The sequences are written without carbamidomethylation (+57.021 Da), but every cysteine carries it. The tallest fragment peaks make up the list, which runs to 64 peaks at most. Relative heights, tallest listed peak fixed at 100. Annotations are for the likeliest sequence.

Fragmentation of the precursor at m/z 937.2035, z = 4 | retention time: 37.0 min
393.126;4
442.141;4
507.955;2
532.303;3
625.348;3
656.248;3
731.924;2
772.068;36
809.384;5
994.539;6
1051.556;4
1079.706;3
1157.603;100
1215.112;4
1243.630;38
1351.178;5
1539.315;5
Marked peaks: y13^2 at 731.924, y21^3 at 772.068, y18^2 at 994.539, y19^2 at 1051.556, y21^2 at 1157.603, y22^2 at 1215.112, y23^2 at 1243.630
Peptide matches:
1. IYDYDVYNDVGDPDNDPELARPVIGGLTHPYPR (confidence 0.60)
Neutral mass: 3744.785 Da

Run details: Taxon: Arabidopsis thaliana. Experimental condition: material: rosette leaf, StrepTactin affinity eluate. Enzyme: trypsin. Acquisition was done on Q Exactive.